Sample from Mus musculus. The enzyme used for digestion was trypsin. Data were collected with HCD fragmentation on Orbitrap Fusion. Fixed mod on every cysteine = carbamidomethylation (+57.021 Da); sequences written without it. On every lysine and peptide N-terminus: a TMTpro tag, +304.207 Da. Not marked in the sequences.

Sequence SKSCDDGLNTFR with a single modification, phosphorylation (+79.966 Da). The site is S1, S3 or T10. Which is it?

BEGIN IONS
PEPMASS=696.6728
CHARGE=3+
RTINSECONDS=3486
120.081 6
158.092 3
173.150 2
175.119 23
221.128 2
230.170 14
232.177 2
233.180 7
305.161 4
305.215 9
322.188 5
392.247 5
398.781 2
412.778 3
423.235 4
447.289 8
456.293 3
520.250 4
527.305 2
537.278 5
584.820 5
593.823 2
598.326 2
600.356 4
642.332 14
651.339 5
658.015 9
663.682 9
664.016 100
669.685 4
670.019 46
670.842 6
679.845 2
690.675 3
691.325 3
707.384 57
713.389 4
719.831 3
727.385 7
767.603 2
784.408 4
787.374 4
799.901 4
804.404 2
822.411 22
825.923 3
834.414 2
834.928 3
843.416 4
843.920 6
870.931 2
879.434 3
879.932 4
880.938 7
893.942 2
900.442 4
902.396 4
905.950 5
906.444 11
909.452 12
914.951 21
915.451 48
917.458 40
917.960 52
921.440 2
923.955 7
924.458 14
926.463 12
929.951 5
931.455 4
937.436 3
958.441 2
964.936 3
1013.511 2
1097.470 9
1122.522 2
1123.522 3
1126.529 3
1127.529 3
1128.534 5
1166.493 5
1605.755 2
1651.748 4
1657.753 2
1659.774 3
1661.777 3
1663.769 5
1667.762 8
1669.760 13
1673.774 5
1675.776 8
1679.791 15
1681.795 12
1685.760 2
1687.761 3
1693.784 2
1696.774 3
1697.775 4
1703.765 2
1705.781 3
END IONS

b1 at 392.247, b2^2 at 412.778 and y11 at 1696.774 will fit S3 but will not fit S1. The ions y6 at 707.384, y7 at 822.411 and y9 at 1097.470 fit S3 and not T10. The site of modification is S3; the peptide is SKS(ph)CDDGLNTFR.

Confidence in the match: 0.99
Annotation:
120.081 imm(F)
158.092 y1-NH3
175.119 y1
305.161 y2-NH3
305.215 intact tag
322.188 y2
392.247 b1
412.778 b2^2
423.235 y3
447.289 b3-H3PO4^2
520.250 y4-NH3
527.305 b4-H3PO4^2
537.278 y4
584.820 b5-H3PO4^2
642.332 b6-H3PO4^2
664.016 precursor-H3PO4^3
670.842 b7-H3PO4^2
690.675 precursor-H2O^3
691.325 b6^2
707.384 y6
719.831 b7^2
727.385 b8-H3PO4^2
784.408 b9-H3PO4^2
799.901 y11-H3PO4^2
804.404 y7-H2O
822.411 y7
834.928 b10-H3PO4^2
937.436 y8
1097.470 y9
1166.493 y10-H3PO4
1696.774 y11
1697.775 y11 iso1